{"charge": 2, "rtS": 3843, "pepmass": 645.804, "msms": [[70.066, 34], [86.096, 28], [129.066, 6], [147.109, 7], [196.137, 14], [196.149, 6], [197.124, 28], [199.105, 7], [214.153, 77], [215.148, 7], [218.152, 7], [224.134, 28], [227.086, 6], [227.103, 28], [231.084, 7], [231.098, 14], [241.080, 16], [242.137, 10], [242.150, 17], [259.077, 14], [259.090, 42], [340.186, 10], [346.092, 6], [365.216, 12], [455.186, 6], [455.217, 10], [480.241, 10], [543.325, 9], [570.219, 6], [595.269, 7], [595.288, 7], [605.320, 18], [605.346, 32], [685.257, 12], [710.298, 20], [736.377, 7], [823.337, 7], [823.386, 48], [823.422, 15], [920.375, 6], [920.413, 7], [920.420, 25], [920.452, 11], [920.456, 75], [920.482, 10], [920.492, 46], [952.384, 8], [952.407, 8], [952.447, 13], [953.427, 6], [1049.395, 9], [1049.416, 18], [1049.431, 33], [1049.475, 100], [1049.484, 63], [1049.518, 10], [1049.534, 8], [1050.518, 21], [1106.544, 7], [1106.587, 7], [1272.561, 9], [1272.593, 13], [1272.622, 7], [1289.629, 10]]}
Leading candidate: QLPELDDDFAK
Confidence: confident
Other possibilities: none
Modified residues: none | Chemical formula: C57H87N13O21 | Calculated monoisotopic mass: 1289.6139 Da | Explained intensity: 38% | Bond coverage: 9 of 10 | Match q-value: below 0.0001 | Protein match: Trigger factor (tig, A5VJ93) | Residues: 247-257 | Organism: Limosilactobacillus reuteri | Order taken from the database: Q1-L2
Marked peaks: 147.109 y1, 218.152 y2, 365.216 y3, 480.241 y4, 595.269 y5, 710.298 y6, 823.386 y7, 952.407 y8, 1049.475 y9, 242.150 b2, 224.134 b2-H2O, 214.153 a2, 340.186 int. LPE, 346.092 int. DDD, 455.217 int. PELD, 685.257 int. PELDDD, 70.066 immonium P, 86.096 immonium L/I

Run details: The study characterizes membrane vesicles shed by Lactobacillus species and compares the protein content of purified vesicles with that of the producing cell pellets. Vesicles and pellets were harvested at 60 h from anaerobic MRS cultures in biological triplicate and analysed by shotgun proteomics. Experimental condition: organism: Lactobacillus reuteri; strain: ATCC 23272; material: cell pellet; time: 60 h growth; medium: MRS broth, anaerobic. Protein digestion was performed with trypsin. Data acquired on TripleTOF 5600.